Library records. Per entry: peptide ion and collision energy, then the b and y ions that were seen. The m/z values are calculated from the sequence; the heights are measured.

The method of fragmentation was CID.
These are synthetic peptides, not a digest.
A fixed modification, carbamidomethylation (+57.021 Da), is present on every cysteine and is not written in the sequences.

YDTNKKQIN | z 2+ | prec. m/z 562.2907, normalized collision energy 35
246.145 4 y_2
279.098 16 b_2
315.700 3 y_5^2+
372.722 4 y_6^2+
374.203 4 y_3
375.693 3 b_6^2+
380.145 3 b_3
423.246 100 y_7^2+
439.722 11 b_7^2+
480.759 29 y_8^2+
494.188 6 b_4
496.264 92 b_8^2+
502.298 19 y_4
622.283 6 b_5
630.393 9 y_5
744.436 13 y_6
750.378 19 b_6
845.484 11 y_7
878.437 14 b_7
960.511 3 y_8
991.521 6 b_8

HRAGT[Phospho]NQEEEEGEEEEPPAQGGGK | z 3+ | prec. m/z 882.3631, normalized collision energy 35
294.167 1 b_2
318.177 5 y_4
356.193 2 y_8^2+
365.204 1 b_3
446.236 2 y_5
487.696 2 b_8^2+
517.273 2 y_6
552.217 2 b_9^2+
614.326 6 y_7
616.738 5 b_10^2+
681.260 8 b_11^2+
707.310 1 y_14^2+
709.770 4 b_12^2+
711.378 100 y_8
717.283 3 b_6
771.831 4 y_15^2+
774.292 17 b_13^2+
836.353 1 y_16^2+
838.813 28 b_14^2+
840.421 18 y_9
845.341 7 b_7
903.334 23 b_15^2+
967.855 97 b_16^2+
969.464 14 y_10
974.384 3 b_8
1016.382 3 b_17^2+
1021.925 2 y_19^2+
1098.506 10 y_11
1100.427 5 b_19^2+
1103.427 4 b_9
1164.456 11 b_20^2+
1192.967 3 b_21^2+
1227.549 3 y_12
1232.469 3 b_10
1249.988 2 b_23^2+
1284.570 5 y_13
1361.512 2 b_11
1413.613 1 y_14
1547.576 1 b_13
1934.704 2 b_16

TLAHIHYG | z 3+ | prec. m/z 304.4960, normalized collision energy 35
188.584 3 y_3^2+
212.121 4 b_4^2+
215.139 16 b_2
239.103 6 y_2
245.126 3 y_4^2+
268.663 2 b_5^2+
286.176 4 b_3
313.656 5 y_5^2+
337.193 9 b_6^2+
349.174 100 y_6^2+
405.716 73 y_7^2+
418.724 6 b_7^2+
489.246 3 y_4